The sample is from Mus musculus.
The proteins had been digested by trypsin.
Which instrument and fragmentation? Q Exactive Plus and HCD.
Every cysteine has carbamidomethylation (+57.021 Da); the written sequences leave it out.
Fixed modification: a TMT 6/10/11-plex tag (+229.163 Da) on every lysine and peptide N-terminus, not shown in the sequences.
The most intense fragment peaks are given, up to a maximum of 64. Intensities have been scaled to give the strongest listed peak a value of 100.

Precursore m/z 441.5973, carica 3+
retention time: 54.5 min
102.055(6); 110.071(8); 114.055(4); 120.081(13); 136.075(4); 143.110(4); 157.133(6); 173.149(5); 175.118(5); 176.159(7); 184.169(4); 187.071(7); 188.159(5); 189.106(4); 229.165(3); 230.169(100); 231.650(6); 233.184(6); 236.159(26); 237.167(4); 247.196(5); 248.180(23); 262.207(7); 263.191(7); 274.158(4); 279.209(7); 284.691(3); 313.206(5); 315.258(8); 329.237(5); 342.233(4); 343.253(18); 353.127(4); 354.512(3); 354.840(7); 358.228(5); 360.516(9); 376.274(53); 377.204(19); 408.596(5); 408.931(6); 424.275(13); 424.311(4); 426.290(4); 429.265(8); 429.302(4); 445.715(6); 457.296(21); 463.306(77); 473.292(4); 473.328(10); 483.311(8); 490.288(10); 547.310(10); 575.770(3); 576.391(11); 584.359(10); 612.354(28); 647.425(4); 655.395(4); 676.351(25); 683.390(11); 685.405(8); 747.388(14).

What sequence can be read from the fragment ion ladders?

Precursor: m/z 441.5973; charge: 3+; neutral mass: 1321.770 Da.

The y ladder begins at 19.018 (water plus a proton) and is read from the C-terminus:
y1 376.274: +357.256 = K(+229.16)
y2 463.306: +87.032 = S
y3 576.391: +113.085 = L/I
y4 647.425: +71.034 = A
How far from the last y ion to MH+? 675.35 = residues left unassigned

b ions, from the N-terminus, starting at a proton (1.007):
b1 377.204: +376.197 = M(+15.99) with the terminal +229.16
b2 490.288: +113.084 = L/I
b3 547.310: +57.022 = G
b4 676.351: +129.041 = E
b5 747.388: +71.037 = A
From the last b ion to the whole peptide (MH+, less water): 557.38 = residues left unassigned

The peptide assignment is M(+15.99)LGEALSK, for which the calculated mass is 1321.768 Da. Note that the steps do not separate L from I.

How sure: 99%
Marked peaks:
mz,ion
102.055,E immonium
230.169,intact tag
376.274,y1
377.204,b1
426.290,b2-CH4SO
463.306,y2
483.311,b3-CH4SO
490.288,b2
547.310,b3
576.391,y3
612.354,b4-CH4SO
647.425,y4
676.351,b4
683.390,b5-CH4SO
747.388,b5